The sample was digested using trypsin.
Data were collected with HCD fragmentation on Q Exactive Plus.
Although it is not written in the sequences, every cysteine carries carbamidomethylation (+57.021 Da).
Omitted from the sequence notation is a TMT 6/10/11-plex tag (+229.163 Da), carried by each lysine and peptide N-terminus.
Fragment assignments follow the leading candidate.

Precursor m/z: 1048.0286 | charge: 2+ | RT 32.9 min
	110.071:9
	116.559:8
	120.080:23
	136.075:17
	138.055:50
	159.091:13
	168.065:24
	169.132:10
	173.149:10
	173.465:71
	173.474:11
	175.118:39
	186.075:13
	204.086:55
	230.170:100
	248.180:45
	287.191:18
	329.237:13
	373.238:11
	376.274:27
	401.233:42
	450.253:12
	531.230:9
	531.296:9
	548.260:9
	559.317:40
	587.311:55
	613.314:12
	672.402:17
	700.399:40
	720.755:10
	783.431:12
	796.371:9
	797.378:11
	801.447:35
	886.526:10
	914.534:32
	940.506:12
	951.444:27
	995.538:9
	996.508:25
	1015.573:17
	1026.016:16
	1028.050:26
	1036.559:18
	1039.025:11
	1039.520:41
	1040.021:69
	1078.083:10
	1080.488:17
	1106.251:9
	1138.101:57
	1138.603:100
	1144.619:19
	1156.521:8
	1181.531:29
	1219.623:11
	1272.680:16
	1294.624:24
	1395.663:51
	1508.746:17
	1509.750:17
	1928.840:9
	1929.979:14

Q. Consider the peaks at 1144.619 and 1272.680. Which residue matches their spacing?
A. The two peaks differ by 128.061; this matches glutamine (Q), residue mass 128.059.

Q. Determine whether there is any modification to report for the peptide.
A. No, none.

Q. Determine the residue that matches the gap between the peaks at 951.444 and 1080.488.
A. Observed 129.044, residue mass 129.043, matched to glutamate (E).

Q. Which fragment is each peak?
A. 120.080 (immonium F) | 159.091 (immonium W) | 175.118 (y(1)) | 230.170 (intact tag) | 287.191 (b(1)) | 373.238 (a(2)) | 401.233 (b(2)) | 531.230 (y(4)-NH3) | 548.260 (y(4)) | 559.317 (a(3)) | 587.311 (b(3)) | 672.402 (a(4)) | 700.399 (b(4)) | 783.431 (b(5)-H2O) | 801.447 (b(5)) | 914.534 (b(6)) | 951.444 (y(7)) | 1015.573 (b(7)) | 1039.025 (p-H2O++) | 1039.520 (p-NH3++) | 1040.021 (p-NH3++ isotope) | 1080.488 (y(8)) | 1144.619 (b(8)) | 1181.531 (y(9)) | 1272.680 (b(9)) | 1294.624 (y(10)) | 1395.663 (y(11)) | 1508.746 (y(12)) | 1509.750 (y(12) isotope)

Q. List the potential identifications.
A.
* GNWLTLTEQFQNCVR (confidence 99%)

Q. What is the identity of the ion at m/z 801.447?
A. The identity of the m/z 801.447 peak is b(5): the first 5 residues (GNWLT), charge 1+.

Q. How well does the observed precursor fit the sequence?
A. m/z (calc) = 1048.0333; error = -4.4 ppm.

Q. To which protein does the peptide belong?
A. Mitochondrial inner membrane protease ATP23 (CTHT_0022430, G0S437, Chaetomium thermophilum), residues 210 to 224.